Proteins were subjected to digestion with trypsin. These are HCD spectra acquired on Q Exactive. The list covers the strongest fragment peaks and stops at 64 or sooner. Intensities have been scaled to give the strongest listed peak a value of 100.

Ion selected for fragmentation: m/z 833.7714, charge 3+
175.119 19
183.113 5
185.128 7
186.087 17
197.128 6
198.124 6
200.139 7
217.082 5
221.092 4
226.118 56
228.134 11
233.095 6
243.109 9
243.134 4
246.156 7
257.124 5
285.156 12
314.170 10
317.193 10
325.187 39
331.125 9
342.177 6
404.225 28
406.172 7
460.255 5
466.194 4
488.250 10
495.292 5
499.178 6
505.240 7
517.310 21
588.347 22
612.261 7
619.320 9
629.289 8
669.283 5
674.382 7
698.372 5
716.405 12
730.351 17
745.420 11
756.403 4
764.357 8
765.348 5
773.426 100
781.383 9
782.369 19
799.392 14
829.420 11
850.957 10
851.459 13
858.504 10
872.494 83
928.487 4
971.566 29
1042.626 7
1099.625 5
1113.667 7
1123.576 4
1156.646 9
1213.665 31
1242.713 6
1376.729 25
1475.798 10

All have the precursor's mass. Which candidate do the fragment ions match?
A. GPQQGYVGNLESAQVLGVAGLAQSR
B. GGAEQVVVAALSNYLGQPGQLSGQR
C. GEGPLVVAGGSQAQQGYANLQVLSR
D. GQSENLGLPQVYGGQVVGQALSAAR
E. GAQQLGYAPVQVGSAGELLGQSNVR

Answer: D

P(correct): 99%
Peak labels:
  175.119 y1
  185.128 int(AL)
  186.087 b2
  198.124 int(PQ-CO)
  200.139 int(NL-CO)
  217.082 int(SE)
  221.092 int(YG)
  226.118 int(PQ)
  228.134 int(NL)
  243.109 int(GGQ)
  246.156 y2
  257.124 int(GQA)
  285.156 int(NLG)
  317.193 y3
  325.187 int(PQV)
  331.125 int(SEN)
  342.177 int(GGQV)
  404.225 y4
  406.172 int(YGGQ)
  488.250 int(PQVY)
  499.178 b5-NH3
  517.310 y5
  588.347 y6
  612.261 b6-NH3
  629.289 b6
  669.283 b7-NH3
  716.405 y7
  756.403 y8-NH3
  773.426 y8
  781.383 b8-H2O
  782.369 b8-NH3
  799.392 b8
  850.957 y17++
  851.459 y17++ M+1
  872.494 y9
  971.566 y10
  1099.625 y11
  1123.576 b11
  1156.646 y12
  1213.665 y13
  1376.729 y14
  1475.798 y15